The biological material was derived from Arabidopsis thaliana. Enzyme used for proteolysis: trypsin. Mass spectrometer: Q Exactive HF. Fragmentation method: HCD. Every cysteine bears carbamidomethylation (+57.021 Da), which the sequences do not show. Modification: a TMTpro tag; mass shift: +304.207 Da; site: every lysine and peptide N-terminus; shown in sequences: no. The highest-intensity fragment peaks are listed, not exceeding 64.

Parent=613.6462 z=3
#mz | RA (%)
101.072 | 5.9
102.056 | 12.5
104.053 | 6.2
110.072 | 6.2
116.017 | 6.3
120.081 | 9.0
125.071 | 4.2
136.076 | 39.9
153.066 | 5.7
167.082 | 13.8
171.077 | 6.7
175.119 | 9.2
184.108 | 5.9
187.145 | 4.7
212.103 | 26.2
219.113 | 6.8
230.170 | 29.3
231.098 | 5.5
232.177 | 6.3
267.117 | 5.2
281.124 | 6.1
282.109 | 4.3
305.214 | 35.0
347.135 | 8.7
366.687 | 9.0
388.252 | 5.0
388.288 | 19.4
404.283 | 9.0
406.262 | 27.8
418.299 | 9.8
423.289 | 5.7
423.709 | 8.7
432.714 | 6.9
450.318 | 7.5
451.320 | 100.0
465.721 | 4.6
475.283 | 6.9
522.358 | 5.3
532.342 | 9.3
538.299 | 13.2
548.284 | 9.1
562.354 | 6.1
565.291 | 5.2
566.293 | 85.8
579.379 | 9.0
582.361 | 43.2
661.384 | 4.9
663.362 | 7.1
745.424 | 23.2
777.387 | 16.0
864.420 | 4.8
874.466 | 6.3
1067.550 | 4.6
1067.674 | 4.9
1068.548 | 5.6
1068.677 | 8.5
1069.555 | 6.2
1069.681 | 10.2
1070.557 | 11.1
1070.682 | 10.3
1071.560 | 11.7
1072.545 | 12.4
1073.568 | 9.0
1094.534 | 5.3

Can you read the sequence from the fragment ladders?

The precursor has m/z 613.6462 and charge 3+, which gives a neutral mass of 1837.917 Da.

y series, reading in from the C-terminus, initial value water plus a proton (19.018):
y1 451.320: +432.302 = K(+304.21)
y2 582.361: +131.041 = M
y3 745.424: +163.063 = Y
y4 874.466: +129.042 = E
MH+ - last y ion: 964.46 = residues left unassigned

The b ions, taken from the N-terminus, build up from a proton (1.007):
b1 406.262: +405.255 = T with the terminal +304.21
b2 566.293: +160.031 = C(+57.02)
b4 777.387: +211.094 = a gap that fits N + P (order open)
b5 864.420: +87.033 = S

The complement of y 874.466 lies 101.05 from b 864.420: T

These steps get as far as TC[211.094 Da]STEYMK, leaving the gaps open.

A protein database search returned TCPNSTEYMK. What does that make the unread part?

PN weighs 211.096, for the gap of 211.094.
Whole peptide: calculated 1837.920 Da, measured 1837.917.

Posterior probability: 99%
Identified fragments:
y1: 451.320
b2: 566.293
y2: 582.361
imm. Y: 136.076
whole tag: 305.214
b1: 406.262
int(PN): 212.103
y3: 745.424
b4: 777.387
a2: 538.299
imm. E: 102.056
b2-H2O: 548.284
y4: 874.466
imm. M: 104.053
int(PN-CO): 184.108
int(TE): 231.098
b5: 864.420